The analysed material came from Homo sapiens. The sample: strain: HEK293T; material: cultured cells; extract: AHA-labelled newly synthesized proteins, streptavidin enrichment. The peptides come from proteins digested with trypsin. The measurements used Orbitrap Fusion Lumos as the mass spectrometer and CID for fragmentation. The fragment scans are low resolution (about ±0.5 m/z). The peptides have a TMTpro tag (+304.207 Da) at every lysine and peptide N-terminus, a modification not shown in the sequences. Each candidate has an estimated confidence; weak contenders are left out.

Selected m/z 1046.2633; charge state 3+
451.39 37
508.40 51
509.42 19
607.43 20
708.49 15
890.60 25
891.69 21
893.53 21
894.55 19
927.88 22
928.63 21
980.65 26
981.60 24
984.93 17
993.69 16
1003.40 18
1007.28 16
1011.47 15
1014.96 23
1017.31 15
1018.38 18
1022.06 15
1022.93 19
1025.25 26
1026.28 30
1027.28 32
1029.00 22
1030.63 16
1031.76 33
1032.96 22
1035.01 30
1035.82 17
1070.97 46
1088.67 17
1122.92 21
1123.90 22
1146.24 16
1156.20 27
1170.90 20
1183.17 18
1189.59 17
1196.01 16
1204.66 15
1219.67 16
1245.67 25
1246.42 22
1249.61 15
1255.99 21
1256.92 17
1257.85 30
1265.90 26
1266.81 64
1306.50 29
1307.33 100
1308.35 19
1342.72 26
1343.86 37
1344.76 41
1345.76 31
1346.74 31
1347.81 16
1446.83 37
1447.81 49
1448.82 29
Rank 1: FLDPLPTSGITPGATVLTASGQTVGK
Probability: 90%
Calculated monoisotopic mass: 3135.7677 Da; Error: +0.1 ppm; Backbone bonds with an ion: 9 of 25; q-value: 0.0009; Protein match: Iron-sulfur cluster assembly factor IBA57, mitochondrial (IBA57, Q5T440)
Peak assignments: y2 (508.40) | y1 (451.39) | b11 (1446.83) | b24-H2O 2+ (1306.50) | y7 (980.65) | y10 or b23 2+ (1265.90) | y19 2+ (1025.25) | b5 (890.60) | b20 2+ (1122.92) | y6 (893.53) | y3 (607.43) | y2 13C (509.42) | b7 (1088.67) | y4 (708.49)